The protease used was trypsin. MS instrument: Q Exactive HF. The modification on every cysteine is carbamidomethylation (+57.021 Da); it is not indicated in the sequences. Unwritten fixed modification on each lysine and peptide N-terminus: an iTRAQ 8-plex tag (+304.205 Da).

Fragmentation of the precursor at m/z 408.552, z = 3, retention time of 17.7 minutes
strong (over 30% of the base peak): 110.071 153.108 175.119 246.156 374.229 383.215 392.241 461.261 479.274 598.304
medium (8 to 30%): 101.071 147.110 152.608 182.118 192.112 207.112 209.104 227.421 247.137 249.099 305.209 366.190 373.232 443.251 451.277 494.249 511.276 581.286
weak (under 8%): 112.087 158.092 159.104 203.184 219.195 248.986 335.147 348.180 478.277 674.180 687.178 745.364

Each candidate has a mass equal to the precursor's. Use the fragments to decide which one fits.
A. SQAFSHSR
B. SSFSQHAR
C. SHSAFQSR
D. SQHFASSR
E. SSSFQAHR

B, namely SSFSQHAR. b and y ions that find a matching peak: 2 for A, 9 for B, 3 for C, 2 for D and 7 for E.

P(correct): 99%
Annotated peaks:
| m/z | ion |
|---|---|
| 175.119 | y(1) |
| 246.156 | y(2) |
| 383.215 | y(3) |
| 192.112 | y(3)^2 |
| 511.276 | y(4) |
| 598.304 | y(5) |
| 745.364 | y(6) |
| 392.241 | b(1) |
| 479.274 | b(2) |
| 158.092 | y(1)-NH3 |
| 366.190 | y(3)-NH3 |
| 494.249 | y(4)-NH3 |
| 581.286 | y(5)-NH3 |
| 461.261 | b(2)-H2O |
| 451.277 | a(2) |
| 209.104 | internal HA |
| 101.071 | imm Q |
| 110.071 | imm H |
| 112.087 | imm R-NH3 |